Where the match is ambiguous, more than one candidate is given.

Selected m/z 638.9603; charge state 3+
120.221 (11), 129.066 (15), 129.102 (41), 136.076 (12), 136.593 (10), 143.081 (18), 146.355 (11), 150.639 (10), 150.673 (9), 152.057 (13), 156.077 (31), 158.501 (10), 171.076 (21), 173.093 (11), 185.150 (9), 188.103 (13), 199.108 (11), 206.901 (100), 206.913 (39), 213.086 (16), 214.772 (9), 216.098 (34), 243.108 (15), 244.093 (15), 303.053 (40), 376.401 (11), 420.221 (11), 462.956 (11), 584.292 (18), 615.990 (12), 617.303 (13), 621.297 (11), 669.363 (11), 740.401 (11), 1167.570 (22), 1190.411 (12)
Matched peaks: 156.077 y1; 243.108 y2; 669.363 y6; 740.401 y7; 1167.570 y11; 584.292 y11^2; 216.098 b2; 188.103 a2
What it could be: {"NTDQASMPDNTAAQKVSH": "90%"}
PTMs: none | Molecular formula: C76H123N25O31S | Precursor error: +2.8 ppm | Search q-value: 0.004 | Observed mass: 1913.859 Da

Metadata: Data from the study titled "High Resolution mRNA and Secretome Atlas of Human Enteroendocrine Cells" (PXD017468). Sampled organism(s): Homo sapiens. Human gut organoids were induced to form enteroendocrine cells by transient NEUROG3 expression to map the hormones and peptides these cells secrete. Conditioned media from forskolin-stimulated organoids were split by a 10 kDa filter, and the endogenous peptide filtrate was analysed by LC-MS. Ileal enteroendocrine organoid secretomes are compared with control organoids in triplicate. Experimental condition: material: organoid conditioned medium; treatment: forskolin; dose: 10 µM; time: 24 h secretion after 5 days differentiation; extract: 10 kDa filtrate, endogenous peptides. Protease for the digest: trypsin. Instrument used: Q Exactive HF. Fragmentation used: HCD.